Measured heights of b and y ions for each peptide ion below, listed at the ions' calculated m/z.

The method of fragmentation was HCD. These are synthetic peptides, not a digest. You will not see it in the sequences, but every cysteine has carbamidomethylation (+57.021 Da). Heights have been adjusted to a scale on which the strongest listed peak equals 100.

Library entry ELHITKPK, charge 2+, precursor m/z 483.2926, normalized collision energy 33
(147.113,71%) "y1"
(243.134,5%) "b2"
(244.166,100%) "y2"
(362.229,95%) "y6^2"
(372.261,9%) "y3"
(380.193,68%) "b3"
(418.771,9%) "y7^2"
(473.308,33%) "y4"
(493.277,11%) "b4"
(586.392,41%) "y5"
(594.325,5%) "b5"
(723.451,23%) "y6"

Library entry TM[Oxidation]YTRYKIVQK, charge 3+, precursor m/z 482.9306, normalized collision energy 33
(147.113,34%) "y1"
(249.090,20%) "b2"
(275.171,17%) "y2"
(335.155,1%) "b5^2"
(374.240,15%) "y3"
(412.154,3%) "b3"
(467.795,5%) "y7^2"
(480.734,4%) "b7^2"
(487.324,10%) "y4"
(518.319,16%) "y8^2"
(537.276,6%) "b8^2"
(586.810,4%) "b9^2"
(599.851,100%) "y9^2"
(615.419,2%) "y5"
(650.840,2%) "b10^2"
(669.302,3%) "b5"
(673.368,27%) "y10^2"
(778.482,2%) "y6"
(832.366,3%) "b6"
(960.461,3%) "b7"

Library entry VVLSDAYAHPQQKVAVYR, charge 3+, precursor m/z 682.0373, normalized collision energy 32
(175.119,8%) "y1"
(199.144,46%) "b2"
(312.228,2%) "b3"
(338.182,2%) "y2"
(399.260,2%) "b4"
(508.288,2%) "y4"
(544.814,10%) "y9^2"
(607.356,3%) "y5"
(613.344,14%) "y10^2"
(648.862,11%) "y11^2"
(730.394,13%) "y12^2"
(765.912,22%) "y13^2"
(823.426,27%) "y14^2"
(866.942,69%) "y15^2"
(923.484,100%) "y16^2"
(973.018,10%) "y17^2"
(1088.621,48%) "y9"
(1225.680,6%) "y10"
(1296.717,3%) "y11"

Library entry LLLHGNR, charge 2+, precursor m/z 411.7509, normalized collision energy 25
(227.175,81%) "b2"
(242.125,55%) "y4^2"
(298.667,98%) "y5^2"
(346.183,57%) "y3"
(355.209,34%) "y6^2"
(483.242,87%) "y4"
(596.326,100%) "y5"
(709.410,10%) "y6"